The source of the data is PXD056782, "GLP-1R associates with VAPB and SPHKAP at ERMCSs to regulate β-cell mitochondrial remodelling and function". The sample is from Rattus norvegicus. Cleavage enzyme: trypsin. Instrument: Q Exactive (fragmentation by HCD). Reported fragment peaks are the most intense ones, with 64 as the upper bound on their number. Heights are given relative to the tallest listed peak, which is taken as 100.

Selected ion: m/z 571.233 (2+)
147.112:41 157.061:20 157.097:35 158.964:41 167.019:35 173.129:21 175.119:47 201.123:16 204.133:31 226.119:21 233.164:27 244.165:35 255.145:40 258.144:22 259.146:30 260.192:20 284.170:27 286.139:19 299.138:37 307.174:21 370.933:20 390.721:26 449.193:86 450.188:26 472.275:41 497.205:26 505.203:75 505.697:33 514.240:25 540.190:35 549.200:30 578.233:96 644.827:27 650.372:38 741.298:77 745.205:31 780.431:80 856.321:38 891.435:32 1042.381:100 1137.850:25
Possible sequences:
1) VGEDYEGGGCR	99%
Calculated monoisotopic mass: 1140.4506 Da
Explained intensity: 33%
Cleavages seen: 7 of 10
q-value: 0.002
What each peak is:
- 175.119: y1 +R
- 449.193: y5
- 578.233: y6 +E
- 741.298: y7 +Y
- 856.321: y8 +D
- 1042.381: y10 +GE
- 157.097: b2 +VG
- 286.139: b3 +E
- 258.144: a3